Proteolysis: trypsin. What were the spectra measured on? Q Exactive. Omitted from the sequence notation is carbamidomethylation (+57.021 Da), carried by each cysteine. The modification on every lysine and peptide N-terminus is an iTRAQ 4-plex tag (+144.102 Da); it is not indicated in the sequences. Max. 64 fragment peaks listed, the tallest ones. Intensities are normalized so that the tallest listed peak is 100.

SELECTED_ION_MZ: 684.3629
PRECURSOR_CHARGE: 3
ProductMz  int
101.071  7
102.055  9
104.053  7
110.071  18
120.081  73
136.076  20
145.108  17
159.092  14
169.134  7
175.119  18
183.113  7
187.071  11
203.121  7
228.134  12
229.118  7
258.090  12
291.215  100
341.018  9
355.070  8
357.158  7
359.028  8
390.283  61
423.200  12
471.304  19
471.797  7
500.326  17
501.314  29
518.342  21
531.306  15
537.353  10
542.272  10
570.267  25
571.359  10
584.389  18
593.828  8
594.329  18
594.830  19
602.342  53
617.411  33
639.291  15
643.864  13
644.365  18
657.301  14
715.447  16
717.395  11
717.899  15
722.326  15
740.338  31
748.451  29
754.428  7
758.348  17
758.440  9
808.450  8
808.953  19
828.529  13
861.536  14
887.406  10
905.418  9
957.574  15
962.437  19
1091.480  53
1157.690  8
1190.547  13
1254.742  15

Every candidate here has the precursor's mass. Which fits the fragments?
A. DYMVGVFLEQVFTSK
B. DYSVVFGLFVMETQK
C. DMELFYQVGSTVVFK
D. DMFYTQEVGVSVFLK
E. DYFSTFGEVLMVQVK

Best fit: E

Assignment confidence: 99%
Explained peaks: y1 (291.215); imm F (120.081); y2 (390.283); b8 (1091.480); y4 (617.411); b5-H2O (740.338); y3-NH3 (501.314); y5 (748.451); b3 (570.267); y3 (518.342); imm Y (136.076); b7 (962.437); intact tag (145.108); b5 (758.348); b4-H2O (639.291); y6 (861.536); b4 (657.301); b9 (1190.547); b2 (423.200); int VQ (228.134); int GE (187.071); a3 (542.272); b6-H2O (887.406); b6 (905.418); imm E (102.055); imm Q (101.071); imm M (104.053); int EV (229.118)